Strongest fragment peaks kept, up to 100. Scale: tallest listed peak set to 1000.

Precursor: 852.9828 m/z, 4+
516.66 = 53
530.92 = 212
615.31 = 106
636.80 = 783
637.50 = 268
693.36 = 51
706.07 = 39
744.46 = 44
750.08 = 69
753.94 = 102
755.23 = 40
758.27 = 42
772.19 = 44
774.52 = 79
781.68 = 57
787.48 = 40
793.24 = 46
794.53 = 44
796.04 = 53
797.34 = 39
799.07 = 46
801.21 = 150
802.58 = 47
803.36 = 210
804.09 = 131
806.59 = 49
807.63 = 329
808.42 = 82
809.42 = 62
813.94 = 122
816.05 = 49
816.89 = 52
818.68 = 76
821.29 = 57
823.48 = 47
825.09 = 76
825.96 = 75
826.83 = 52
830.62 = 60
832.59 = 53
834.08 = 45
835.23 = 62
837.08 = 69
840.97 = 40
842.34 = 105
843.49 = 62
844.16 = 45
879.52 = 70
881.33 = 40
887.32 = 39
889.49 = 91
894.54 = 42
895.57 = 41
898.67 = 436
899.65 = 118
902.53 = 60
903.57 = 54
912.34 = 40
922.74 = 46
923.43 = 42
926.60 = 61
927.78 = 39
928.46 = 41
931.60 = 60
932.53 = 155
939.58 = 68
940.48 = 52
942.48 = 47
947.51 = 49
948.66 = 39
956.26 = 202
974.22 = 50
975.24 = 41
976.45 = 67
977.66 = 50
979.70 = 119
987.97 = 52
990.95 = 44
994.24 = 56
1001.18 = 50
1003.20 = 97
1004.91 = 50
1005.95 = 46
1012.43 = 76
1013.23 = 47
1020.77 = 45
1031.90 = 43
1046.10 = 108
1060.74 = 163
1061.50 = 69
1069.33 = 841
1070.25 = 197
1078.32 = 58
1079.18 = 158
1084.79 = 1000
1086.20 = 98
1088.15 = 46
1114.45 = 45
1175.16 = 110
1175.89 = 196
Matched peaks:
y17 2+: 1069.33
b7 2+ or y10 2+: 636.80
y14 2+: 898.67
b10 2+: 807.63
b5 2+: 530.92
y15 2+ or b19 3+: 956.26
b5 or b14-H2O 2+: 1060.74
b23 3+: 1079.18
b18 3+: 932.53
b20 3+: 979.70
y19 2+: 1175.16
b22 3+: 1046.10
y6: 615.31
b17 3+ or y14-H2O 2+: 889.49
y7: 744.46
Possible sequences:
#1 [+229.1629]-SLC[+57.0215]LK[+229.1629]PDLLDFTFEGK[+229.1629]LEAAAQVR: 99%
Calculated mass: 3407.9095 Da; Error: -2.2 ppm; Share of listed intensity explained: 37%; Cleavages seen: 8 of 23; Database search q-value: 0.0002; Protein: Aminopeptidase (Npepps, F1M9V7); Observed mass: 3407.902 Da; Residues the ladder does not order: S1-K5, P6-D7, L8-D10, F11-L17, A21-Q22

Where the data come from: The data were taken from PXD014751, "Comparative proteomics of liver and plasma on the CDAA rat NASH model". Sampled organism(s): Rattus norvegicus. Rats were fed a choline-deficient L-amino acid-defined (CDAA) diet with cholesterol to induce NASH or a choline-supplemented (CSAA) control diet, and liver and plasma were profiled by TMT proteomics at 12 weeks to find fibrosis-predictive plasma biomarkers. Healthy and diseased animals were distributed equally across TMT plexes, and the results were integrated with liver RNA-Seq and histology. Sample details: strain: Han Wistar (RjHan:WI); time: 12 weeks on diet; diet: CDAA and CSAA animals mixed in one TMT plex. Digestion was done with trypsin. Fragmentation: CID; instrument: Orbitrap Fusion Lumos. Fragment m/z values are accurate only to about 0.5.